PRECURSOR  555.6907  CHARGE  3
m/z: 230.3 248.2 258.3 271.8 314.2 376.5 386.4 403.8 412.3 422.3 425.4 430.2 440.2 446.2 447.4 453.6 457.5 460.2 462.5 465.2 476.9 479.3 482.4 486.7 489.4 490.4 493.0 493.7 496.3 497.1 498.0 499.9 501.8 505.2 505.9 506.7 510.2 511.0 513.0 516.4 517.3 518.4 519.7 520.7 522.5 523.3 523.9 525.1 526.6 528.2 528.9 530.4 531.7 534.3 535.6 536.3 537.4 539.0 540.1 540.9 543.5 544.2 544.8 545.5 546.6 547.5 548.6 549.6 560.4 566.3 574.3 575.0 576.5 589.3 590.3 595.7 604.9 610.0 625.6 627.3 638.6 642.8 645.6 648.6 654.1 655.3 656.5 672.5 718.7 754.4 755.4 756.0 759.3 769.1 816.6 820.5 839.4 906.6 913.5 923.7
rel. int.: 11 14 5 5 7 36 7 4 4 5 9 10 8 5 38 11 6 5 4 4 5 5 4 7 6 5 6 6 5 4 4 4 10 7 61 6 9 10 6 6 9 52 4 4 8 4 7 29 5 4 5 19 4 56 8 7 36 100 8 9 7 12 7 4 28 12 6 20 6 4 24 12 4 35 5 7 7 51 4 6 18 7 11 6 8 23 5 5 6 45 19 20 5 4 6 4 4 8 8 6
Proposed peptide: (tmt)-RVGLPPGK(ac)AAAK(tmt)
ID confidence: 0.99
Modifications: a TMT 6/10/11-plex tag on the N-terminus, acetylation on K8 and a TMT 6/10/11-plex tag on K12
Elemental formula: C70[13C]8H135N19[15N]2O18
Intensity explained: 37%
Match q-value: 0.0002
Source protein: Nucleolar and coiled-body phosphoprotein 1 (NOLC1, Q14978)
Residues: 111-122
Order not shown by the fragments: V2-L4
Peak identities:
m/z 376.5: y1
m/z 386.4: b1
m/z 425.4: b6^2+
m/z 447.4: y2
m/z 505.9: y8^2+
m/z 518.4: y3
m/z 539.0: b8^2+
m/z 574.3: b9^2+
m/z 589.3: y4
m/z 590.3: y4 13C
m/z 610.0: b10^2+
m/z 645.6: b11^2+
m/z 816.6: y6
m/z 906.6: b7
m/z 913.5: y7

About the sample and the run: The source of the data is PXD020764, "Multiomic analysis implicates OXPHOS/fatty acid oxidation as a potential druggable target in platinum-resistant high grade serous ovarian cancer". The sample derives from Homo sapiens. The sample: material: cells; health: high grade serous ovarian cancer; extract: acetyl-lysine peptide enrichment (acetylome); multiplexed conditions: cell line pairs (platinum-sensitive and resistant), carboplatin 8 h, 24 h or vehicle, plus bridge channel. Protease used: trypsin. Fragmentation was carried out by CID, with Orbitrap Fusion as the instrument. Fragment m/z values are accurate only to about 0.5.